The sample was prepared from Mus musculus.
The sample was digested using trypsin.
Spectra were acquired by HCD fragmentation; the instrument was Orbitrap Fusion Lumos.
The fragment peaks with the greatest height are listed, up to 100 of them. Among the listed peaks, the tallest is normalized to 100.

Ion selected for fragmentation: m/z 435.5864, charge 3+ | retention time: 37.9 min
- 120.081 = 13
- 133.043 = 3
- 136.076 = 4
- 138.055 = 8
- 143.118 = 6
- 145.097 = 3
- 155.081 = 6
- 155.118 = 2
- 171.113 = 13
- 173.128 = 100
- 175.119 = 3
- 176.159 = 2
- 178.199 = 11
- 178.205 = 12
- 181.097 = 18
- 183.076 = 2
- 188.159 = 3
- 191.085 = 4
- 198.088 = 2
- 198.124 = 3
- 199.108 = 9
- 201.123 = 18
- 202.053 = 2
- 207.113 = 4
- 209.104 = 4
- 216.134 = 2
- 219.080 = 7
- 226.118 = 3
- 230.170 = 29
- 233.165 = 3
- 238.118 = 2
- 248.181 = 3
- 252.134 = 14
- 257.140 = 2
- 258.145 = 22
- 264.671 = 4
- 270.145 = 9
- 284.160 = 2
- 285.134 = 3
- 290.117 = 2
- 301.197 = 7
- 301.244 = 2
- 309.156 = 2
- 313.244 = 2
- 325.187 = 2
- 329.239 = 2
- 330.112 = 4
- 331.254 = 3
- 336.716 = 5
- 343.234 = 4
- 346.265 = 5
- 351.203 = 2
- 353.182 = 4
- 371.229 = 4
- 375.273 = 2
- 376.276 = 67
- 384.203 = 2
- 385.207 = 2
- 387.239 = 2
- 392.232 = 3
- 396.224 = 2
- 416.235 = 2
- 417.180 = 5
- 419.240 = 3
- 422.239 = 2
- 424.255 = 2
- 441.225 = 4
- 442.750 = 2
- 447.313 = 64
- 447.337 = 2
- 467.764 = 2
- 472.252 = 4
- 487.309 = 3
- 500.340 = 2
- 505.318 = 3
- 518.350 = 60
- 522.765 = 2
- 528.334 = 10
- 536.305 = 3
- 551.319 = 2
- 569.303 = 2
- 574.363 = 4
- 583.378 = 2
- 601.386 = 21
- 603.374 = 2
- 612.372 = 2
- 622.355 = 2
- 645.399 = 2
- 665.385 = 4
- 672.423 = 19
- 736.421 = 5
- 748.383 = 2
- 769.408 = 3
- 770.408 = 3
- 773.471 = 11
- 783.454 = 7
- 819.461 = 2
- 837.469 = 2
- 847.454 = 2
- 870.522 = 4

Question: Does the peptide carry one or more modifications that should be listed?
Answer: Yes. Reportable: oxidation on M8 and a TMT 6/10/11-plex tag on K11.

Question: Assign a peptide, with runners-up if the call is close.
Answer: {"TVGLPTAM(+15.99)AAK(+229.16)": "confident"}

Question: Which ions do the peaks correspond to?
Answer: GL-CO internal = 143.12; GL internal = 171.11; a(2) = 173.13; PT-H2O internal = 181.10; AM(+15.99)-CO internal = 191.09; PT internal = 199.11; b(2) = 201.12; AM(+15.99) internal = 219.08; intact tag = 230.17; PTA-H2O internal = 252.13; b(3) = 258.15; PTA internal = 270.15; AM(+15.99)A internal = 290.12; a(4) = 343.23; b(4) = 371.23; y(1) = 376.28; y(6)-CH4SO++ = 387.24; PTAM(+15.99) internal = 417.18; y(6)++ = 419.24; y(2) = 447.31; y(7)++ = 467.76; y(3)-H2O = 500.34; y(3) = 518.35; b(6)-H2O = 551.32; y(4)-CH4SO = 601.39; b(7)-H2O = 622.36; y(4) = 665.39; y(5)-CH4SO = 672.42; y(5) = 736.42; y(6)-CH4SO = 773.47; y(6)-H2O = 819.46; y(6) = 837.47; y(7)-CH4SO = 870.52

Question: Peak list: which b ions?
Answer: b2, b3 and b4.

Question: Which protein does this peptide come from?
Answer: Alpha-aminoadipic semialdehyde synthase, mitochondrial (Aass, Q99K67), residues 873 to 883.

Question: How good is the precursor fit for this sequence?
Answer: Expected m/z 435.5864; deviation +0.1 ppm.

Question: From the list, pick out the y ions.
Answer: y1, y2, y3, y4, y5, y6 and y7.